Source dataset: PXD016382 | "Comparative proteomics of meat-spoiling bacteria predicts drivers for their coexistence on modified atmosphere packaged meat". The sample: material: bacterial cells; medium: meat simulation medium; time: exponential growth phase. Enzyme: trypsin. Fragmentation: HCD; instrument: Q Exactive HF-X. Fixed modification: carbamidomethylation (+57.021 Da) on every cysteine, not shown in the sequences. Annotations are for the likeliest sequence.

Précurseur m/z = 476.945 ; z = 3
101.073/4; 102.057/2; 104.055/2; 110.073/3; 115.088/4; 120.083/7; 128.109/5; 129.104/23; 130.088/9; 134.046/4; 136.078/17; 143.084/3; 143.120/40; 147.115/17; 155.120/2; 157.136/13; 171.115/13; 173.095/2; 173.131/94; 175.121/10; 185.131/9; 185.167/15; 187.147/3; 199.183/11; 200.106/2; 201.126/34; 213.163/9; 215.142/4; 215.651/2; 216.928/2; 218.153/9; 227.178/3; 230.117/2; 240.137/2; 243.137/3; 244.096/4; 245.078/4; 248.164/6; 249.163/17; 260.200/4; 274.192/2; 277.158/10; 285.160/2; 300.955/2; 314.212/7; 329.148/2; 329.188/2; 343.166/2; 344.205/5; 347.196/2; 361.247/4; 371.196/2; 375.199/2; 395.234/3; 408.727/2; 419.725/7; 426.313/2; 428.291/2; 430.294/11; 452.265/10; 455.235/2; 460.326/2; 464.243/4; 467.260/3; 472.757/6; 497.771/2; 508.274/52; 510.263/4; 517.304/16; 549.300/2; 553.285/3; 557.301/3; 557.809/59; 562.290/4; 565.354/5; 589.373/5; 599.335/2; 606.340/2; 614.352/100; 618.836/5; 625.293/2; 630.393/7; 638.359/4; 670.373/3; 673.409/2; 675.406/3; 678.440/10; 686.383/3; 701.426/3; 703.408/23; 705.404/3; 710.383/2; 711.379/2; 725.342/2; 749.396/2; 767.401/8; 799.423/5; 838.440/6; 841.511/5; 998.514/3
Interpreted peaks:
| m/z | ion |
|---|---|
| 147.12 | y1 +K |
| 218.15 | y2 +A |
| 347.20 | y3 +E |
| 517.30 | y5 +GL |
| 630.39 | y6 +L |
| 701.43 | y7 +A |
| 143.08 | b2 +AA |
| 606.34 | b12^2 |
| 129.10 | y1-H2O |
| 130.09 | y1-NH3 |
| 201.13 | y2-NH3 |
| 329.19 | y3-H2O |
| 710.38 | b7-H2O |
| 711.38 | b7-NH3 |
| 115.09 | a2 |
| 102.06 | imm(E) |
Peptide matches: {"AAIKNETALGLEAK": 0.90, "SIIVAQEAADRVR selected as M+1": 0.05}
Different peptides fit this precursor.
Chemical formula: C62H109N17O21; Bonds covered: 7 of 13; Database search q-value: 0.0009; Protein: Adenylate kinase (adk, A0AAW9JXV1); Species: Carnobacterium maltaromaticum; Precursor neutral mass: 1427.813 Da; Stretches of unproven order: I3-T7, G10-L11